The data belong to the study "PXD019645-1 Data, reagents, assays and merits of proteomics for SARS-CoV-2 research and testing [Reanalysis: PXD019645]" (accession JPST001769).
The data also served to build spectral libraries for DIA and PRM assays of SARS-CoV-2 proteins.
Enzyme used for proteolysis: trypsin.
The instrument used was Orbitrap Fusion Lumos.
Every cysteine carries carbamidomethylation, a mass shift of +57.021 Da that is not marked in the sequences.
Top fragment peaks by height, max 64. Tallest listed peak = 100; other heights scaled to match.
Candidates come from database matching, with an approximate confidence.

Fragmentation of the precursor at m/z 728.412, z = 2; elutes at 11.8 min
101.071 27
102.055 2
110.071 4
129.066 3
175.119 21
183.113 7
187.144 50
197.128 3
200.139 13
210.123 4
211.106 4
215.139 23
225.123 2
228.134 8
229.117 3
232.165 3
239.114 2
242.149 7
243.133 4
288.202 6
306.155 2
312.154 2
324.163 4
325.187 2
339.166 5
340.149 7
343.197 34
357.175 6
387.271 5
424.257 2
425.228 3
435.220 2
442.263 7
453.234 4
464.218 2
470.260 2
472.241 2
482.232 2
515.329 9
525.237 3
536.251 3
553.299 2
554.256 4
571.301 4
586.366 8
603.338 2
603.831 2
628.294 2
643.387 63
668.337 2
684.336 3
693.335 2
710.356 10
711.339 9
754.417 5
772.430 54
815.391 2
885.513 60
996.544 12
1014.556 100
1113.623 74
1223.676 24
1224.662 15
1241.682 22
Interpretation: TLQVELEGAQVLR, 60% or TLQVELEGAQVIR, 40%
Mass alone cannot separate the I and L versions.
Measured neutral mass: 1454.809 Da
Matched peaks for the first candidate:
1014.56 y9
1113.62 y10
643.39 y6
885.51 y8
772.43 y7
187.14 a2
343.20 b3
101.07 Q immonium
1223.68 y11-18
215.14 b2
1241.68 y11
175.12 y1
1224.66 y11-17
200.14 internal QV-28
996.54 y9-18
515.33 y4
586.37 y5
228.13 internal QV
442.26 b4
242.15 internal LQ
357.18 internal QVE
288.20 y2
387.27 y3
339.17 internal QVE-18
754.42 y7-18
243.13 internal EL
211.11 internal VE-18
229.12 internal VE
197.13 b2-18
129.07 internal GA
553.30 b5-18
325.19 b3-18
102.06 E immonium
470.26 internal LQVE
424.26 b4-18
225.12 internal EL-18